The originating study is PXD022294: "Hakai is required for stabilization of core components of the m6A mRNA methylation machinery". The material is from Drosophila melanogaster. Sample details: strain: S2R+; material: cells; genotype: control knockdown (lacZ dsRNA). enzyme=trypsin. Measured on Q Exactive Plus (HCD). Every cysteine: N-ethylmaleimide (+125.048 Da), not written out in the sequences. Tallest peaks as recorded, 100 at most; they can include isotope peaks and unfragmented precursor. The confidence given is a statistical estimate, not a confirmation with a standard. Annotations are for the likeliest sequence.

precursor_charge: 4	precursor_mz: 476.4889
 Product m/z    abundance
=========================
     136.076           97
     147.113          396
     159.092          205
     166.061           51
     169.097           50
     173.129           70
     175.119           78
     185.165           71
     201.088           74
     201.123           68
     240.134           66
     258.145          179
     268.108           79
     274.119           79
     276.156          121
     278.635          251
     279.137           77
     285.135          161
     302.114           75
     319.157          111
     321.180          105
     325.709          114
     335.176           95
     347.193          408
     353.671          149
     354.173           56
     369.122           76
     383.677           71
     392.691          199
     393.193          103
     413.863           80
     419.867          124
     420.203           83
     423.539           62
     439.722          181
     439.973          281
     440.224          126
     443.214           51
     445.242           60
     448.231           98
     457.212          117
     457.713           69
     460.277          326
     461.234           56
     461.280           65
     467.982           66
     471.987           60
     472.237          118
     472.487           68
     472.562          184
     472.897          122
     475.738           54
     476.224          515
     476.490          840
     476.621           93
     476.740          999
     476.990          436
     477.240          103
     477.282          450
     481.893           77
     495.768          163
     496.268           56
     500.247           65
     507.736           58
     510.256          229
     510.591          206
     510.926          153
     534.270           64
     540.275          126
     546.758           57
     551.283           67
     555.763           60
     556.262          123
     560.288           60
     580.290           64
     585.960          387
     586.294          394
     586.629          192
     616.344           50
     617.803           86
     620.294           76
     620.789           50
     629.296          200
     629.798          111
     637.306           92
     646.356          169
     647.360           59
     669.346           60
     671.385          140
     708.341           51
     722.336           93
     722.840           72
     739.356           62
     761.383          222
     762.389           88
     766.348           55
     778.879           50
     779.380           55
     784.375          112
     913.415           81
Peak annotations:
147.113 → y1
276.156 → y2
347.193 → y3
460.277 → y4
646.356 → y5
761.383 → y6
445.242 → y7²⁺
495.768 → y8²⁺
560.288 → y9²⁺
617.803 → y10²⁺
540.275 → y13³⁺
585.960 → y14³⁺
439.722 → y14⁴⁺
285.135 → b2
556.262 → b4
278.635 → b4²⁺
669.346 → b5
335.176 → b5²⁺
784.375 → b6
392.691 → b6²⁺
913.415 → b7
457.212 → b7²⁺
507.736 → b8²⁺
629.296 → b10²⁺
419.867 → b10³⁺
722.336 → b11²⁺
481.893 → b11³⁺
778.879 → b12²⁺
258.145 → y2-H2O
551.283 → y9-H2O²⁺
620.294 → b10-H2O²⁺
471.987 → precursor-H2O⁴⁺
472.237 → precursor-NH3⁴⁺
476.490 → precursor⁴⁺
201.088 → int. AE
274.119 → int. DW-CO
302.114 → int. DW
500.247 → int. RDID
159.092 → immonium W
279.137 → b4²⁺ M+1
393.193 → b6²⁺ M+1
420.203 → b10³⁺ M+1
439.973 → y14⁴⁺ M+1
440.224 → y14⁴⁺ M+2
457.713 → b7²⁺ M+1
461.280 → y4 M+1
472.487 → precursor-NH3⁴⁺ M+1
476.740 → precursor⁴⁺ M+1
476.990 → precursor⁴⁺ M+2
477.240 → precursor⁴⁺ M+3
496.268 → y8²⁺ M+1
586.294 → y14³⁺ M+1
586.629 → y14³⁺ M+2
629.798 → b10²⁺ M+1
647.360 → y5 M+1
722.840 → b11²⁺ M+1
762.389 → y6 M+1
779.380 → b12²⁺ M+1
Call: FHRDIDETKDWIAEK
Conf.: 0.99
PTMs: none
Formula: C85H127N23O27
Share of listed intensity explained: 69%
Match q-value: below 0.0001
Precursor neutral mass: 1901.926 Da